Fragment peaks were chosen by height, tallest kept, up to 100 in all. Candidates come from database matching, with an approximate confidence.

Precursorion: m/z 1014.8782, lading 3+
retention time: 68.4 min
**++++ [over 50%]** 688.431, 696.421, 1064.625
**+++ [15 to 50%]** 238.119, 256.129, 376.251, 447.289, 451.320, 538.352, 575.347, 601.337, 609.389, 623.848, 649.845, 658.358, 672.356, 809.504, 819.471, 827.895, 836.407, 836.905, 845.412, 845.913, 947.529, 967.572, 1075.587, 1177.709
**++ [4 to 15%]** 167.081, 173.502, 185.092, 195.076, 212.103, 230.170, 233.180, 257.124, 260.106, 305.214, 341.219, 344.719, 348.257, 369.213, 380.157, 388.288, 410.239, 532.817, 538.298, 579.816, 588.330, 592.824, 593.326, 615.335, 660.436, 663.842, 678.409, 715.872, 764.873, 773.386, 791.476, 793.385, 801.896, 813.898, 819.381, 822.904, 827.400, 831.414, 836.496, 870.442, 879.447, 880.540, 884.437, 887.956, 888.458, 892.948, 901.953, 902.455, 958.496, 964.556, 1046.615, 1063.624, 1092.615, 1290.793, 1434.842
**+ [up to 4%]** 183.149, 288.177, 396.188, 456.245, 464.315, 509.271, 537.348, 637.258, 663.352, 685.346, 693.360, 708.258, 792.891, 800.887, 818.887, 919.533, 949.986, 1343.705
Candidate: [TMTpro]-AAQLMQQM[Oxidation]ANSNGSILPSALSASK[TMTpro]
How sure: confident, 99%
Runners-up: none
Modified residues: a TMTpro tag on the N-terminus, oxidation on M8 and a TMTpro tag on K24 | Formula: C116[13C]14H222N32[15N]4O42S2 | Calculated mass: 3041.6135 Da | Matched intensity: 53% | Backbone bonds with an ion: 18 of 23 | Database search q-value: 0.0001 | Organism: Rattus norvegicus
Peaks accounted for: {"167.081": "internal PS-18", "185.092": "internal PS", "238.119": "internal PSA-18", "256.129": "internal PSA", "257.124": "internal QQ", "260.106": "internal MQ", "305.214": "intact tag", "348.257": "a1", "369.213": "internal LPSA", "376.251": "b1", "447.289": "b2", "451.320": "y1", "456.245": "internal PSALS", "532.817": "y8(2+)", "538.352": "y2", "575.347": "b3", "609.389": "y3", "660.436": "a4", "678.409": "y4-18", "688.431": "b4", "696.421": "y4", "791.476": "a5", "809.504": "y5", "819.471": "b5", "880.540": "y6", "919.533": "a6", "947.529": "b6", "967.572": "y7", "1046.615": "y8-18", "1064.625": "y8", "1075.587": "b7", "1177.709": "y9", "1290.793": "y10", "1343.705": "b10-64", "1434.842": "y12"}

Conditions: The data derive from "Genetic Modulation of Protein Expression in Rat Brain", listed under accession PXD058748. Organism of origin: Rattus norvegicus. Experimental condition: material: whole brain. Protein cleavage by trypsin. MS2 spectra: HCD, acquired on Orbitrap Fusion.